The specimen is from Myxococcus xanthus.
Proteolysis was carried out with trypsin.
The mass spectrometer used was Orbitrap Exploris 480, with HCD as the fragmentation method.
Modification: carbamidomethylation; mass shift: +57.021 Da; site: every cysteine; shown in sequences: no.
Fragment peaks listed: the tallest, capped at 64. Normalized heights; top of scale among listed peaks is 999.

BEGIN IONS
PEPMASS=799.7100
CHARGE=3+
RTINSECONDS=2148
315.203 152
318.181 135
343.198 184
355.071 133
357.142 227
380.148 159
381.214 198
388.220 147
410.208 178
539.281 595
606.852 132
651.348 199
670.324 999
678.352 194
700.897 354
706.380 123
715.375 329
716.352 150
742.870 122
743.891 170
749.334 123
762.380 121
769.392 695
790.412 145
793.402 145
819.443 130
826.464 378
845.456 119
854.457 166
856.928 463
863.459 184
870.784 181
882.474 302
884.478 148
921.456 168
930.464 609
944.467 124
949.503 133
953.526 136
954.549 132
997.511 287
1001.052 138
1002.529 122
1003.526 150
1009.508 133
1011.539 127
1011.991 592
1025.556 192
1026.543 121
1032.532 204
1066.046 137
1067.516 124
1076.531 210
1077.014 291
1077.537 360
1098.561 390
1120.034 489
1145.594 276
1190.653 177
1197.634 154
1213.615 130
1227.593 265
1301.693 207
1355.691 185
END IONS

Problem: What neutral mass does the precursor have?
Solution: 2396.108 Da, which is the difference m/z − 1.00728 multiplied by 3.

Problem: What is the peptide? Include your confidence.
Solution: GTSEYFDLEKETDLVMGTFSK
Posterior probability: 99%

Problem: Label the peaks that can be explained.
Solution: 670.324 -> y_6; 769.392 -> y_7; 930.464 -> y_16++; 539.281 -> y_5; 1011.991 -> y_17++; 1120.034 -> y_19++; 856.928 -> y_15++; 1098.561 -> y_10; 882.474 -> y_8; 997.511 -> y_9; 1227.593 -> y_11; 357.142 -> b_4-H2O; 1076.531 -> y_18++; 381.214 -> y_3; 678.352 -> y_12++; 1355.691 -> y_12; 921.456 -> y_16-H2O++; 380.148 -> SEY internal; 790.412 -> y_14-H2O++; 1067.516 -> y_18-H2O++; 749.334 -> b_13-H2O++; 742.870 -> y_13++

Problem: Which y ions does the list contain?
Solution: y3, y5, y6, y7, y8, y9, y10, y11, y12, y13, y15, y16, y17, y18 and y19.

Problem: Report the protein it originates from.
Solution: Aminotransferase class II (BHS09_18485, A0AAE6G0V7), residues 222 to 242 (other genes whose proteins hold it: 1).

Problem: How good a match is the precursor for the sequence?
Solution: The error is -0.5 ppm, given a calculated m/z of 799.7104.